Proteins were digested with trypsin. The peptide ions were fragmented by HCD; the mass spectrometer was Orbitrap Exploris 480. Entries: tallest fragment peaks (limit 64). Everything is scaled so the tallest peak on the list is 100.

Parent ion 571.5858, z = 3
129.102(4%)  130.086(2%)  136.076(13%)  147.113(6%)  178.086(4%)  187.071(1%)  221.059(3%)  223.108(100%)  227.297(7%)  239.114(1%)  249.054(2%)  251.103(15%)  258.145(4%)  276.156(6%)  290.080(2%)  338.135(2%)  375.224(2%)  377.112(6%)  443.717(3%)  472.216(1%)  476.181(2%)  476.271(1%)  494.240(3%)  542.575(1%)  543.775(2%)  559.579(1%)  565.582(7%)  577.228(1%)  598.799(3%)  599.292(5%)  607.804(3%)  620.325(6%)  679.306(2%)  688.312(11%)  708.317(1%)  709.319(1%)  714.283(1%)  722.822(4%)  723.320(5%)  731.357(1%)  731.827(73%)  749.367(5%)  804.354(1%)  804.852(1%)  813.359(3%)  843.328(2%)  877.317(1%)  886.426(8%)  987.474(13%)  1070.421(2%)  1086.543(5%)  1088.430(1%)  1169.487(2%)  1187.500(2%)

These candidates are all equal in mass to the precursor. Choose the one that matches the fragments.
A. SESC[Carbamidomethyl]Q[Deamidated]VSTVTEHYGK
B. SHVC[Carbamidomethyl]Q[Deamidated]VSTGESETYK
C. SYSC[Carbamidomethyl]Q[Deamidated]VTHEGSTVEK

Answer: C (SYSC[Carbamidomethyl]Q[Deamidated]VTHEGSTVEK). b and y ions matched in the spectrum: 2 for A, 2 for B and 17 for C.

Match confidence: 99%
Assigned peaks:
223.108 a2
731.827 y13^2
251.103 b2
136.076 imm. Y
987.474 y9
688.312 y12^2
886.426 y8
565.582 parent-H2O^3
147.113 y1
377.112 internal SC[Carbamidomethyl]Q[Deamidated]
620.325 y6
276.156 y2
723.320 y13-NH3^2
749.367 y7
599.292 y11-H2O^2
1086.543 y10
129.102 y1-H2O
722.822 y13-H2O^2
258.145 y2-H2O
813.359 y14^2
443.717 y8^2
494.240 y9^2
543.775 y10^2
338.135 b3
290.080 internal C[Carbamidomethyl]Q[Deamidated]
130.086 y1-NH3
375.224 y3
476.181 internal SC[Carbamidomethyl]Q[Deamidated]V
679.306 y12-H2O^2
542.575 y14^3
804.852 y14-NH3^2
731.357 y7-H2O
187.071 internal EG
804.354 y14-H2O^2
239.114 internal TH
476.271 y4